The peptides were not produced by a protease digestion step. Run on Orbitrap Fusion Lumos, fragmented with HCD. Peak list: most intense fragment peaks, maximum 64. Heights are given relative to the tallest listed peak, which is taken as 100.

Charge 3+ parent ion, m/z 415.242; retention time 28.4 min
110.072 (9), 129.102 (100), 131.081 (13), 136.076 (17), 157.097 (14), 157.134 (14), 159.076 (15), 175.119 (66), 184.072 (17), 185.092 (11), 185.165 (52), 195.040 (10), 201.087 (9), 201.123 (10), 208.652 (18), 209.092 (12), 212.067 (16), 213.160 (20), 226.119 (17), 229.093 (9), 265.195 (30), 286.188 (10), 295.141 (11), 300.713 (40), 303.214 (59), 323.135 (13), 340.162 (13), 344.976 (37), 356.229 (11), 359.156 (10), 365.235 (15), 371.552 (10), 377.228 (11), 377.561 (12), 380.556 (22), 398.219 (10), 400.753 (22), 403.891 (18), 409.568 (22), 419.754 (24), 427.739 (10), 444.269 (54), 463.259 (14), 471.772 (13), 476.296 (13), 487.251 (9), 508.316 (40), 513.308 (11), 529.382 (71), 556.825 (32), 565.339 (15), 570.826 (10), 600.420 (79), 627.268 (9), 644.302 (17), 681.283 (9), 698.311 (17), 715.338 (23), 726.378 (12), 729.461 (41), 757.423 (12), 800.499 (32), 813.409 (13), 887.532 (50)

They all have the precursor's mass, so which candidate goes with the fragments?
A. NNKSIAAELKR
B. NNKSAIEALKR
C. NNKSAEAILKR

Best fit: C
b and y ions with a match: 10 for A, 12 for B and 18 for C.

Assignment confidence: 0.99
Peak annotations:
mz,ion
131.081,internal SA-CO
159.076,internal SA
175.119,y1
201.087,internal AE
208.652,y3(2+)
212.067,b2-NH3
229.093,b2
265.195,y4(2+)
286.188,y2-NH3
300.713,y5(2+)
303.214,y2
340.162,b3-NH3
356.229,y6-H2O(2+)
359.156,internal SAEA
365.235,y6(2+)
377.228,y10(3+)
377.561,y10(3+)+i
400.753,y7(2+)
409.568,p-NH3(3+)
444.269,y8(2+)
508.316,y9(2+)
529.382,y4
556.825,y10-NH3(2+)
565.339,y10(2+)
600.420,y5
627.268,b6-NH3
644.302,b6
698.311,b7-NH3
715.338,b7
729.461,y6
800.499,y7
887.532,y8